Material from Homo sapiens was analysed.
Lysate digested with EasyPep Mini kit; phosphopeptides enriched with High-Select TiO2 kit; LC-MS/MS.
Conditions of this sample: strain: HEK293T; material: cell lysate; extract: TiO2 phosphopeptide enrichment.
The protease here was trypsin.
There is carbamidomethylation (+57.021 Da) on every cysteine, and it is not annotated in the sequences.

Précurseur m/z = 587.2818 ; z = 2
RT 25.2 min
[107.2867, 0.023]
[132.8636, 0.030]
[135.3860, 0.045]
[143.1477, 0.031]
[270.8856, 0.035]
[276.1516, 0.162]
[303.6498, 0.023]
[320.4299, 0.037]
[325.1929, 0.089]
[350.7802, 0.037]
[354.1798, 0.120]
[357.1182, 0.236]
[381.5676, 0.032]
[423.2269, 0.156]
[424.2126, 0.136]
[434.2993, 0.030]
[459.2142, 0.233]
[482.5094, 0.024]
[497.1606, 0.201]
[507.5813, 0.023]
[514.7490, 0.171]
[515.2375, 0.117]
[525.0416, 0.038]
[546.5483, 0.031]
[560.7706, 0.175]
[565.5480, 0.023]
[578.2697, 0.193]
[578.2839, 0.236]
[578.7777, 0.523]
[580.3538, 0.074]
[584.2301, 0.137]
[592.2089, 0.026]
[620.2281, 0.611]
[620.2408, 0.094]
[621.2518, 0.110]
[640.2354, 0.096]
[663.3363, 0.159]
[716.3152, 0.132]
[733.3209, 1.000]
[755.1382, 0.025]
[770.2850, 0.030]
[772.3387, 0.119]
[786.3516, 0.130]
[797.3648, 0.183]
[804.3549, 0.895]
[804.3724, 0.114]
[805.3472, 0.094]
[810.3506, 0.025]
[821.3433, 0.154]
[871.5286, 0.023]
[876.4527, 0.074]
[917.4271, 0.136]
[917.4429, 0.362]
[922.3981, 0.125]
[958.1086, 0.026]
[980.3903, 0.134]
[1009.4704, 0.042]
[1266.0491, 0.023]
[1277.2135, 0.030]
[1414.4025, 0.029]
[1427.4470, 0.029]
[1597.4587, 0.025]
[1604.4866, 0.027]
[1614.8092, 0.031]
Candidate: QQLALY(+79.97)TEK
ID confidence: 0.98
Mods: phosphorylation on Y6; Formula: C49H81N12O19P; Calculated monoisotopic mass: 1172.5479 Da; Precursor mass error: +1.0 ppm; Bond coverage: 6 of 8; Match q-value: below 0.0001; Source protein: Alpha-taxilin (TXLNA, P40222); Stretches of unproven order: E8-K9
Peak annotations:
mz,ion
276.15,y(2)
423.23,b(4)-H2O
424.21,b(4)-NH3
459.21,y(7)²⁺
578.27,prec-H2O²⁺
578.78,prec-NH3²⁺
620.23,y(4)
733.32,y(5)
786.35,y(6)-H2O
797.36,b(6)
804.35,y(6)
917.44,y(7)